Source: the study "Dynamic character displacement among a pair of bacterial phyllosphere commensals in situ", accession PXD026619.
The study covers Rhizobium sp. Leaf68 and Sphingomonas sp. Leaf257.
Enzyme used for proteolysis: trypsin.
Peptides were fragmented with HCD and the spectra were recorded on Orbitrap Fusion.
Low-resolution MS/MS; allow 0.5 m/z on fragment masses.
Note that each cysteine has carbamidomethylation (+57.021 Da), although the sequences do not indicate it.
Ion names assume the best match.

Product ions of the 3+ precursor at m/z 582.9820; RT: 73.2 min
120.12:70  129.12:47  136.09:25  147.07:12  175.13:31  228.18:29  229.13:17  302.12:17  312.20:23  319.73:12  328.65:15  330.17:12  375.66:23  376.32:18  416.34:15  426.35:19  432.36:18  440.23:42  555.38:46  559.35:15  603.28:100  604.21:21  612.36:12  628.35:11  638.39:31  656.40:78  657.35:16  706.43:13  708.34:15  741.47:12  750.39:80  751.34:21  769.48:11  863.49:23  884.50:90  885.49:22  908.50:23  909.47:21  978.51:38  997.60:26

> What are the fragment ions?
| m/z | ion |
|---|---|
| 120.12 | imm(F) |
| 129.12 | a1 |
| 136.09 | imm(Y) |
| 175.13 | y1 |
| 302.12 | y4 2+ |
| 312.20 | y2 |
| 328.65 | b6 2+ |
| 426.35 | b4 |
| 432.36 | y6 2+ |
| 440.23 | y3 |
| 555.38 | b5 |
| 603.28 | y4 |
| 604.21 | y4 isotope |
| 638.39 | b6-H2O |
| 656.40 | b6 |
| 657.35 | b6 isotope |
| 750.39 | y5 |
| 751.34 | y5 isotope |
| 769.48 | b7 |
| 863.49 | y6 |
| 884.50 | b8 |
| 885.49 | b8 isotope |
| 978.51 | y7 |
| 997.60 | b9 |

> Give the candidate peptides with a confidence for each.
RLGVETIDLFYQHR
Estimated confidence: 0.99